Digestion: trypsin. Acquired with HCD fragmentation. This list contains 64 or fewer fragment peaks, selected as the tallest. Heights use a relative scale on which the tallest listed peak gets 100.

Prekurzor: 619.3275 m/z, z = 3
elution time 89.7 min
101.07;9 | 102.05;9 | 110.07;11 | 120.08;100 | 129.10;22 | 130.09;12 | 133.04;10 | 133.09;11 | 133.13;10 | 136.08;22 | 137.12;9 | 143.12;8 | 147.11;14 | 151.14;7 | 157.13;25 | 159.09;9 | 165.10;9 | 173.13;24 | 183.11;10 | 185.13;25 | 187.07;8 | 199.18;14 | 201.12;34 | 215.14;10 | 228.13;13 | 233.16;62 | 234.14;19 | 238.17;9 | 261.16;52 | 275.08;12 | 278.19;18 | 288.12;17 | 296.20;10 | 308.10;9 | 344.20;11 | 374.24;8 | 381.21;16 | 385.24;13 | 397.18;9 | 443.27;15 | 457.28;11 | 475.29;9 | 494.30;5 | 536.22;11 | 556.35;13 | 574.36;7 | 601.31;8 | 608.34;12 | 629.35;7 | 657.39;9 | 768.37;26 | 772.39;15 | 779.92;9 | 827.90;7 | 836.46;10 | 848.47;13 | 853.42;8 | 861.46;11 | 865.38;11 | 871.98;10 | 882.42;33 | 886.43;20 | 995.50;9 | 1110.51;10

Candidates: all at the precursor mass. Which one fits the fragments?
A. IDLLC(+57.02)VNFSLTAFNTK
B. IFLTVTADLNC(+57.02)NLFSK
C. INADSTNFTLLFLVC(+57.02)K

Best fit: B
b and y ion matches: 1 for A, 14 for B and 2 for C.

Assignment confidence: high
Explained peaks: 120.08 (imm. F); 129.10 (y1-H2O); 130.09 (y1-NH3); 133.04 (imm. C(cam)); 147.11 (y1); 173.13 (internal-TV-CO); 183.11 (internal-TV-H2O); 187.07 (internal-AD); 201.12 (internal-TV); 215.14 (internal-LT); 228.13 (internal-LN); 233.16 (a2); 234.14 (y2); 261.16 (b2); 275.08 (internal-NC(+57.02)); 288.12 (internal-TAD); 374.24 (b3); 381.21 (y3); 457.28 (b4-H2O); 475.29 (b4); 494.30 (y4); 556.35 (b5-H2O); 574.36 (b5); 608.34 (y5); 657.39 (b6-H2O); 768.37 (y6); 861.46 (b8); 865.38 (y7-NH3); 882.42 (y7); 995.50 (y8); 1110.51 (y9)